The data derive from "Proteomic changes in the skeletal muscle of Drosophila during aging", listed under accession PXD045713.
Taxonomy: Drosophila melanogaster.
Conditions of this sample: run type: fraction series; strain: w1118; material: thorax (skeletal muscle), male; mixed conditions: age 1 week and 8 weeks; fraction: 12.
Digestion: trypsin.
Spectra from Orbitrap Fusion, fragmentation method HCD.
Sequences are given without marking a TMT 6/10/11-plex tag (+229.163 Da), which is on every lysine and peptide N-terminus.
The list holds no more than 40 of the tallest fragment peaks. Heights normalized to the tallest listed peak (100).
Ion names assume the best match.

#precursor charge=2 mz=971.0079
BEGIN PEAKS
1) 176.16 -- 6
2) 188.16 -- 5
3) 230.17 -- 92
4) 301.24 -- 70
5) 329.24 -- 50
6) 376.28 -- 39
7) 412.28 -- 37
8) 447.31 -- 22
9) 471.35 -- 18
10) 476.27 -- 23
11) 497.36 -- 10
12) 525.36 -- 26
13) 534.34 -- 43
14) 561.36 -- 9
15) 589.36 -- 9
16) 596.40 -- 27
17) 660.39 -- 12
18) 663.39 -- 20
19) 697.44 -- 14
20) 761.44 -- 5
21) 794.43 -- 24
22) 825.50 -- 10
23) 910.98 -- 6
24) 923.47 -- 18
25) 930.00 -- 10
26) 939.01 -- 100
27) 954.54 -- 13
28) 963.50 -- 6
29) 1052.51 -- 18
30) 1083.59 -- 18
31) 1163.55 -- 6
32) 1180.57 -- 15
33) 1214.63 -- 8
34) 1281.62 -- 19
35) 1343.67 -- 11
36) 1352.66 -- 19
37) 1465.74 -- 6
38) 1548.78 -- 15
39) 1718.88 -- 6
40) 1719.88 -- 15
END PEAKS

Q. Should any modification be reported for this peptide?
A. Yes, the peptide is modified: oxidation on M2.

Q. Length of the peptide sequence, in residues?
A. A total of 13 residues.

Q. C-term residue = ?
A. It is lysine (K).

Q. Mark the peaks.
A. 376.28 (y1 +K), 447.31 (y2 +A), 534.34 (y3 +S), 663.39 (y4 +E), 794.43 (y5 +M), 923.47 (y6 +E), 1052.51 (y7 +E), 1180.57 (y8 +Q), 1281.62 (y9 +T), 1352.66 (y10 +A), 1465.74 (y11 +I), 329.24 (b1 +V), 476.27 (b2 +M[Oxidation]), 589.36 (b3 +I), 660.39 (b4 +A), 761.44 (b5 +T), 1163.55 (y8-NH3), 1548.78 (y12-CH4SO), 412.28 (b2-CH4SO), 525.36 (b3-CH4SO), 596.40 (b4-CH4SO), 697.44 (b5-CH4SO), 825.50 (b6-CH4SO), 954.54 (b7-CH4SO), 1083.59 (b8-CH4SO), 1214.63 (b9-CH4SO), 1343.67 (b10-CH4SO), 301.24 (a1), 561.36 (a3), 939.01 (precursor-CH4SO(2+)), 230.17 (tag ion)

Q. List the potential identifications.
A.
1. VM[Oxidation]IATQEEMESAK (0.99)

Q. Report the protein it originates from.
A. NADH dehydrogenase [ubiquinone] 1 beta subcomplex subunit 7 (ND-B18, Q9VXZ0), residues 36 to 48.

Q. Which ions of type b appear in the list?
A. b1, b2, b3, b4 and b5.

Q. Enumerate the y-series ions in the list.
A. y1, y2, y3, y4, y5, y6, y7, y8, y9, y10 and y11.

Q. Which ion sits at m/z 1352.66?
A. The signal at m/z 1352.66 is annotated y10: the last 10 residues (ATQEEMESAK), charge 1+.